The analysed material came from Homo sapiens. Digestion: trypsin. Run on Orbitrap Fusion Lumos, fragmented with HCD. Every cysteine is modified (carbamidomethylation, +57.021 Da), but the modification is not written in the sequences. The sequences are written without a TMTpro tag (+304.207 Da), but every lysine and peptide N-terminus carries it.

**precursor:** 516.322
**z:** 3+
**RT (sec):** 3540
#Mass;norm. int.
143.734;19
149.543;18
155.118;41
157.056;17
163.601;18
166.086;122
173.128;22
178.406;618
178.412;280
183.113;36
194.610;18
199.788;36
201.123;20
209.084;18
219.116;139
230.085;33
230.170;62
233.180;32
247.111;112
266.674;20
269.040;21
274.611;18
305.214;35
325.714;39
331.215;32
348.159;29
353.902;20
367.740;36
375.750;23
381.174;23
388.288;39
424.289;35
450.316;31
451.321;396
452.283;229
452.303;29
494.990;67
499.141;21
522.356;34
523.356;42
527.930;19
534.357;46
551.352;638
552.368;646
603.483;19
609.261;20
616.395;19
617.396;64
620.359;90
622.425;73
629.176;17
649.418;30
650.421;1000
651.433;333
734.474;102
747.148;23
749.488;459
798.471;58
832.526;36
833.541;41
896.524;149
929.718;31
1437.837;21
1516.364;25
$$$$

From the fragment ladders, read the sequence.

Precursor (3+) at m/z 516.322: neutral mass 1545.944 Da.

In the y series, reading runs from the C-terminus and begins at water plus a proton (19.018):
y1 451.321: +432.303 = K(+304.21)
y2 552.368: +101.047 = T
y3 651.433: +99.065 = V
y4 798.471: +147.038 = M(+15.99)
What remains between the final y ion and the whole peptide (MH+)? 748.48 = an open gap

Reading from the N-terminal end, the b series starts at a proton (1.007):
b1 452.283: +451.276 = F with the terminal +304.21
b2 551.352: +99.069 = V
b3 650.421: +99.069 = V
b4 749.488: +99.067 = V
b5 896.524: +147.036 = M(+15.99)
Whole peptide (MH+, less water) minus the last b ion: 632.42 = an open gap

FVVVM[+15.9949]VTK matches; calculated mass 1545.945 Da.

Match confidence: almost certain
Peak annotations:
- 650.42: b3
- 552.37: y2
- 551.35: b2
- 749.49: b4
- 451.32: y1
- 651.43: y3
- 452.28: b1
- 896.52: b5
- 219.12: int VM[+15.9949]-CO
- 247.11: int VM[+15.9949]
- 734.47: y4-CH4SO
- 622.43: a3
- 494.99: precursor-CH4SO+++
- 798.47: y4
- 534.36: y2-H2O
- 523.36: a2
- 833.54: y5-CH4SO
- 183.11: int VT-H2O
- 832.53: b5-CH4SO
- 424.29: a1
- 305.21: tag ion
- 348.16: int M[+15.9949]VT
- 173.13: int VT-CO
- 201.12: int VT